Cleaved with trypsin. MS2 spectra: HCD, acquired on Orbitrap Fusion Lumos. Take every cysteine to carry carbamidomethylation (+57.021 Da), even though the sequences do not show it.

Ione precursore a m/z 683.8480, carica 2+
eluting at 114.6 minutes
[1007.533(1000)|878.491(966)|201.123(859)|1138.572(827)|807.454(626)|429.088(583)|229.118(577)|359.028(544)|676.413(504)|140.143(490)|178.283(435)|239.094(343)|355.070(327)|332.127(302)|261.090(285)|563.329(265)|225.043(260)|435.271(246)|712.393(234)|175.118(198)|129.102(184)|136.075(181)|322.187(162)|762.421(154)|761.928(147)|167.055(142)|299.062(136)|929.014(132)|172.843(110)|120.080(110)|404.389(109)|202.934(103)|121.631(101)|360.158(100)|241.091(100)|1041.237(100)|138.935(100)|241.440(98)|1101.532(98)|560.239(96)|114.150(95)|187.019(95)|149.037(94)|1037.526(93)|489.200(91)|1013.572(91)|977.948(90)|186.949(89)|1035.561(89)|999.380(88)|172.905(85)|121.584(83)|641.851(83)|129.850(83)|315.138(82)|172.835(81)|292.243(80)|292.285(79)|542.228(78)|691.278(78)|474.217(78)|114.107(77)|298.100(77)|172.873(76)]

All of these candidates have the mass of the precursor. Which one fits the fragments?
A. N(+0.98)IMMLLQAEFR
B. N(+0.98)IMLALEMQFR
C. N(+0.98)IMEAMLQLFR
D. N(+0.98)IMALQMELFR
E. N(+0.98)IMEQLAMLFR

C
Matches (b and y ions) = 6 for A, 6 for B, 14 for C, 7 for D and 9 for E.

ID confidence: 98%
Fragment assignments: 120.080 -> F immonium, 175.118 -> y1, 201.123 -> a2, 229.118 -> b2, 261.090 -> internal ME, 322.187 -> y2, 332.127 -> internal MEA, 360.158 -> b3, 435.271 -> y3, 489.200 -> b4, 542.228 -> b5-H2O, 560.239 -> b5, 563.329 -> y4, 676.413 -> y5, 691.278 -> b6, 807.454 -> y6, 878.491 -> y7, 1007.533 -> y8, 1138.572 -> y9